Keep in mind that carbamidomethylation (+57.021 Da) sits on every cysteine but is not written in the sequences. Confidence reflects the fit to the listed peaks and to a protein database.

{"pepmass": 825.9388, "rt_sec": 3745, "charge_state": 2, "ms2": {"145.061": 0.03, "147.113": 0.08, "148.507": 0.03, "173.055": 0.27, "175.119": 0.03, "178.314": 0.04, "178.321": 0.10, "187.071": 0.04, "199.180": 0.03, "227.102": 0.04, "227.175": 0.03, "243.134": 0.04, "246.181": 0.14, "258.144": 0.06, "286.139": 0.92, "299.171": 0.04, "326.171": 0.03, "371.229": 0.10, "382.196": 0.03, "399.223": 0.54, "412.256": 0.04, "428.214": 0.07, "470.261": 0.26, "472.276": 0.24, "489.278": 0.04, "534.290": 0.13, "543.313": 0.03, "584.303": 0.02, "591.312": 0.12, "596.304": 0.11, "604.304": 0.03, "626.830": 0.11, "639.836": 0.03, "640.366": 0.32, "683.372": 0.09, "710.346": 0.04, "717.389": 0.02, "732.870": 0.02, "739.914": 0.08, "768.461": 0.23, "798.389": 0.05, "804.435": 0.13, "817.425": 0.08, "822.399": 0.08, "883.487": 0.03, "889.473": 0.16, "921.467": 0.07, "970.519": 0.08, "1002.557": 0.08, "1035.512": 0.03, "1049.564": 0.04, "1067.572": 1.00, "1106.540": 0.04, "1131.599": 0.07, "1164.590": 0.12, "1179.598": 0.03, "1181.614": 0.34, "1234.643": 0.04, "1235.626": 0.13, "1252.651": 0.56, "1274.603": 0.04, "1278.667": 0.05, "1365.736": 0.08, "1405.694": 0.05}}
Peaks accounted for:
147.113,y1+
246.181,y2+
472.276,y4+
543.313,y5+
640.366,y6+
768.461,y7+
883.487,y8+
970.519,y9+
1067.572,y10+
534.290,y10++
1181.614,y11+
591.312,y11++
1252.651,y12+
626.830,y12++
1365.736,y13+
683.372,y13++
739.914,y14++
173.055,b1+
286.139,b2+
399.223,b3+
470.261,b4+
584.303,b5+
1179.598,b11+
1405.694,b13+
1049.564,y10-H2O+
1164.590,y11-NH3+
1234.643,y12-H2O+
1235.626,y12-NH3+
145.061,a1+
258.144,a2+
371.229,a3+
817.425,parent-NH3++
199.180,internal-LI-CO
227.102,internal-PE
227.175,internal-LI
299.171,internal-IAN
326.171,internal-PEV
412.256,internal-LIAN
428.214,internal-PSDK
596.304,internal-PSDKPA
Peptide call: [+43.0058]-ELIANPSDKPAPEVK
Reliability: fairly confident, 90%
PTMs: carbamylation on the N-terminus; Molecular formula: C72H119N19O25; Error: +0.4 ppm; Backbone bonds with an ion: 13 of 14; Residues the ladder does not order: P12-E13

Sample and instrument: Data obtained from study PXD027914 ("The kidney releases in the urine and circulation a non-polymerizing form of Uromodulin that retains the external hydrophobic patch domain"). Sample details: organism: Homo sapiens; method: Orbitrap Fusion Lumos, trypsin digest, EThcD. The protease here was trypsin. MS2 fragmentation method: HCD.